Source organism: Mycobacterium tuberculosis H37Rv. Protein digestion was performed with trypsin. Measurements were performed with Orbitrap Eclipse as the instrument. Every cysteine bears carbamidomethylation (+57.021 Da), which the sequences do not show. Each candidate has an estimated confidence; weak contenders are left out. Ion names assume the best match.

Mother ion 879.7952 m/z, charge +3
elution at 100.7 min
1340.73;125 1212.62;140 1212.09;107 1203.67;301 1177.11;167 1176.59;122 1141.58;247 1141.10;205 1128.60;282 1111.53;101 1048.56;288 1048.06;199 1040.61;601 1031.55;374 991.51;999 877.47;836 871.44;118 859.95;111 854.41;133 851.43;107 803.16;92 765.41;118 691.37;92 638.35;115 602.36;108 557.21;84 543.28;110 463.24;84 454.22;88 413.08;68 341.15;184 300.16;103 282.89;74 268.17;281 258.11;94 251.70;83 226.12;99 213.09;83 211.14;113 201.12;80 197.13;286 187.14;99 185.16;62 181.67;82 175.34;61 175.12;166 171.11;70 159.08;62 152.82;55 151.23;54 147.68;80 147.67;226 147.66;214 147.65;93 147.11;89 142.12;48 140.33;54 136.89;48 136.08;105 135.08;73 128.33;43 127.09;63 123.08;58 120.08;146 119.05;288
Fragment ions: 991.51: y18++ | 877.47: y16++ | 1040.61: y10 | 1203.67: y11 | 1048.56: y19++ 13C | 197.13: b2-H2O | 268.17: b3-H2O | 1141.10: y21++ | 1048.06: y19++ | 175.12: y1 | 1340.73: y12 | 1176.59: y22++ | 638.35: b7-H2O | 211.14: internal LP | 543.28: b6 | 602.36: y6 | 136.08: immonium Y | 300.16: internal GEL | 226.12: internal PQ | 187.14: a2 | 258.11: internal AGE
Candidate sequences:
1) LTAAGELPMPQSTHYPLVEAATAIR - 0.90
Formula: C117H189N31O36S
Explained intensity: 52%
Species: Mycobacterium tuberculosis
Neutral mass: 2636.364 Da